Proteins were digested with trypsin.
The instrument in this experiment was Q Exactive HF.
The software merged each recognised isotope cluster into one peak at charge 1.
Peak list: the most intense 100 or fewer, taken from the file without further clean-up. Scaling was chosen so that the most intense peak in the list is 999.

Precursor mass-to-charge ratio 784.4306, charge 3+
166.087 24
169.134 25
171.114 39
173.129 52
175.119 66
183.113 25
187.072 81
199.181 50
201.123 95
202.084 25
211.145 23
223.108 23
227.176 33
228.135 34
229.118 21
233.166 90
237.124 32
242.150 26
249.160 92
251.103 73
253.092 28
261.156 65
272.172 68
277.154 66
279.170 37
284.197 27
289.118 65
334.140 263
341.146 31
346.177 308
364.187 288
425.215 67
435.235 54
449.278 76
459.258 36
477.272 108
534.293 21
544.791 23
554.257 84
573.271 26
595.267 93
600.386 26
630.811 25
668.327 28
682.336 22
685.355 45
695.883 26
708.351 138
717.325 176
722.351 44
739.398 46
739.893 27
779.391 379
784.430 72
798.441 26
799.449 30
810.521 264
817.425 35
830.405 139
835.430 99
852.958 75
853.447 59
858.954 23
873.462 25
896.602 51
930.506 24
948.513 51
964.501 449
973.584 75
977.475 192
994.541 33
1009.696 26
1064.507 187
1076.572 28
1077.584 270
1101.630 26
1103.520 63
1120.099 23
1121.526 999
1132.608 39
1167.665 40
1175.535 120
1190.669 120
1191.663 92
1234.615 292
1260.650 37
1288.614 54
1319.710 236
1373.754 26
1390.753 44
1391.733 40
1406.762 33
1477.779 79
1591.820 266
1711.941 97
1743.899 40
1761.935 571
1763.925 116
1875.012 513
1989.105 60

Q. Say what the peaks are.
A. int. LG at 171.114, a2 at 173.129, y1 at 175.119, b2-H2O at 183.113, int. LL-CO at 199.181, b2 at 201.123, int. NS at 202.084, int. SY-CO at 223.108, int. LL at 227.176, int. LN at 228.135, int. YL-CO at 249.160, int. SY at 251.103, y2 at 272.172, int. YL at 277.154, int. LLG at 284.197, b3-H2O at 346.177, b3 at 364.187, y3 at 435.235, a4 at 449.278, b4-H2O at 459.258, b4 at 477.272, y4 at 595.267, y11 2+ at 695.883, y5 at 708.351, y12 2+ at 739.398, y12 2+ isotope at 739.893, y6 at 779.391, precursor 3+ at 784.430, y14 2+ at 852.958, y7 at 964.501, y17 2+ at 994.541, y8 at 1077.584, y9 at 1190.669, y9 isotope at 1191.663, y10 at 1319.710, y11 at 1390.753, y12 at 1477.779, y13 at 1591.820, y15-H2O at 1743.899, y15 at 1761.935, y16 at 1875.012

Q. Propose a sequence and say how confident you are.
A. ISYLLGLNSAELLK[+57.0215]ALC[+57.0215]YPR
Est. probability: 0.90